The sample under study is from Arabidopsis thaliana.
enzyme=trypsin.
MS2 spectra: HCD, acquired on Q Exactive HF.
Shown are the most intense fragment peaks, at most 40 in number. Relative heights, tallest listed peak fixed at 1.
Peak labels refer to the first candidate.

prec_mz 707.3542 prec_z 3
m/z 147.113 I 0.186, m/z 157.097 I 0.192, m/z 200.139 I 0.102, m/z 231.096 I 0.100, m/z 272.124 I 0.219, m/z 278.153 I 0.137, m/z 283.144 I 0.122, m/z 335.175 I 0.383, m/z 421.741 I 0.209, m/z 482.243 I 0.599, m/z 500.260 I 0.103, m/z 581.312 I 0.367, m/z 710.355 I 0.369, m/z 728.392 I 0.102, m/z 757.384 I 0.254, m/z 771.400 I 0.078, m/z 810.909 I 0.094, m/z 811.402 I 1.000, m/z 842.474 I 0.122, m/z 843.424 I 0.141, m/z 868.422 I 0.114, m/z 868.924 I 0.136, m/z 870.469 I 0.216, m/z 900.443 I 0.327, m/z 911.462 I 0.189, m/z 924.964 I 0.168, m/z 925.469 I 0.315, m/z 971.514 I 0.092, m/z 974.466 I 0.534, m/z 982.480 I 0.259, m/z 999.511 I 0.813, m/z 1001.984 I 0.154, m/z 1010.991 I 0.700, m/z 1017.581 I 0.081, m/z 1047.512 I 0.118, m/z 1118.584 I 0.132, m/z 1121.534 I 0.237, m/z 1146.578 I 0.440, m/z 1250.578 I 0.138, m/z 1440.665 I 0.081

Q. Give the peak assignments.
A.
ion	m/z
y(1)	147.11
b(2)	157.10
internal TE	231.10
b(3)	272.12
y(2)	278.15
y(3)	335.18
y(4)	482.24
b(9)++	500.26
y(5)	581.31
y(6)	710.36
b(7)	757.38
y(13)++	810.91
y(7)	811.40
a(8)	842.47
y(14)++	868.42
y(14)++ isotope	868.92
b(8)	870.47
y(15)++	924.96
y(15)++ isotope	925.47
a(9)	971.51
y(8)	974.47
y(16)++	982.48
b(9)	999.51
y(17)-H2O++	1001.98
y(17)++	1010.99
a(10)	1118.58
y(9)	1121.53
b(10)	1146.58
y(10)	1250.58

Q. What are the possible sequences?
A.
1. VGDLDRTIEFYTEVFGMK	secure

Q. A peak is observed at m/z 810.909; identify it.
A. Assignment for m/z 810.909: y(13)++, i.e. the last 13 residues (RTIEFYTEVFGMK), charge 2+.